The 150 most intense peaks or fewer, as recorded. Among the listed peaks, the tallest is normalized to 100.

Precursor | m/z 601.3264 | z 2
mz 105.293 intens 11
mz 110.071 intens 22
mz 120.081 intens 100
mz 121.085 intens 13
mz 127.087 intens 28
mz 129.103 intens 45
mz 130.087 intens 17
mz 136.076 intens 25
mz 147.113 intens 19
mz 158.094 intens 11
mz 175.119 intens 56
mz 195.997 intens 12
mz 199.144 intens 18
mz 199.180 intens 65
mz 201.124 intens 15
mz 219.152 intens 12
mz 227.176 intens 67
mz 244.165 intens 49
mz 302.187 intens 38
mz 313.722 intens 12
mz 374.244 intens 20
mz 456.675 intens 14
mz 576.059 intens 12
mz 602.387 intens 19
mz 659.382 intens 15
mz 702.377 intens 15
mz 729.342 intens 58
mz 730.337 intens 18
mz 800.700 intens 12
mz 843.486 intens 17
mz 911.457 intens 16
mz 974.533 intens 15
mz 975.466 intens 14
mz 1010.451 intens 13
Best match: LLFVPSDDAPK
How sure: 99%
Monoisotopic mass: 1200.6390 Da | Mass error: -0.7 ppm | Share of listed intensity explained: 51% | Cleavages seen: 5 of 10 | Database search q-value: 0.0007 | Taxon: Phaeodactylum tricornutum | Precursor neutral mass: 1200.638 Da
What each peak is:
120.081 imm F
121.085 imm F isotope
129.103 y(1)-H2O
130.087 y(1)-NH3
147.113 y(1)
199.180 a(2)
227.176 b(2)
244.165 y(2)
374.244 b(3)
729.342 y(7)

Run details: Organism(s): Phaeodactylum tricornutum. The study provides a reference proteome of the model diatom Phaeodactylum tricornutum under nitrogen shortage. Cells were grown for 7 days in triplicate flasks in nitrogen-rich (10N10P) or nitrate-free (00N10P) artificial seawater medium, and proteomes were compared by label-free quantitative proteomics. Sample conditions: strain: Pt1 CCMP2561; material: cells; time: 7 days. The proteins had been digested by trypsin. Tandem mass spectra were obtained on Q Exactive HF by means of HCD fragmentation.